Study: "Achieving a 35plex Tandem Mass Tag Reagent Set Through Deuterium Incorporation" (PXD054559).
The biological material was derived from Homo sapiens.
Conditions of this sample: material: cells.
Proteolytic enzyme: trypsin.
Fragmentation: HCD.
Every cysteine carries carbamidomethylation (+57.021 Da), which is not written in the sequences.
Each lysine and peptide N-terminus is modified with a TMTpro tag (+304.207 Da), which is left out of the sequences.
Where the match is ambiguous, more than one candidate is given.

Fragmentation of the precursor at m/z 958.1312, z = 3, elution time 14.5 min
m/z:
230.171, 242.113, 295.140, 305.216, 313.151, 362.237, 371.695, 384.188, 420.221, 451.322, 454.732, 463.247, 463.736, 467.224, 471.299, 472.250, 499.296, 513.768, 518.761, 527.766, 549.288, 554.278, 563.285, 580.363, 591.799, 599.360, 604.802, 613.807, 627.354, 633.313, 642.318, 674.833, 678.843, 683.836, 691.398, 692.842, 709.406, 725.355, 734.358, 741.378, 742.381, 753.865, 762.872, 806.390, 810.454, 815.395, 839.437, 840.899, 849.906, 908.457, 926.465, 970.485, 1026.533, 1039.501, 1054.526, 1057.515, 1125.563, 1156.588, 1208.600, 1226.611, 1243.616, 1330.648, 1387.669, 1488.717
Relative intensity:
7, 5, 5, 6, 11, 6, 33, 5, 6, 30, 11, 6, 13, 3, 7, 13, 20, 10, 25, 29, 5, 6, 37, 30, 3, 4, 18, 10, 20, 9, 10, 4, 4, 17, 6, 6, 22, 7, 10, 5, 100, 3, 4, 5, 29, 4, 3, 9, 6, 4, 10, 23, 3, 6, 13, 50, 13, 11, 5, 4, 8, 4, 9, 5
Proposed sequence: GHQDPSQATGTTGSSVSCTEEK (almost certain, 99%)
PTMs: only the fixed ones | Chemical formula: C104[13C]14H192N30[15N]4O46S | Calculated mass: 2871.3802 Da | Explained intensity: 90% | From protein: Protein FAM210B, mitochondrial (FAM210B, Q96KR6)
Fragment ions:
295.140  int PSQ-H2O
305.216  tag ion
313.151  int PSQ
362.237  b1
371.695  b4++
384.188  int PSQA
420.221  b5++
451.322  y1
454.732  b6-H2O++
463.736  b6++
471.299  a2
499.296  b2
518.761  b7-H2O++
527.766  b7++
554.278  b8-H2O++
563.285  b8++
580.363  y2
599.360  a3
604.802  b9-H2O++
613.807  b9++
627.354  b3
633.313  b10-H2O++
642.318  b10++
683.836  b11-H2O++
691.398  y3-H2O
692.842  b11++
709.406  y3
725.355  b4-NH3
734.358  b12-H2O++
742.381  b4
762.872  b13-H2O++
806.390  b14-H2O++
810.454  y4
815.395  b14++
839.437  b5
849.906  b15-H2O++
926.465  b6
970.485  y5
1026.533  a7
1039.501  y6-H2O
1054.526  b7
1057.515  y6
1125.563  b8
1156.588  y7
1208.600  b9-H2O
1226.611  b9
1243.616  y8
1330.648  y9
1387.669  y10
1488.717  y11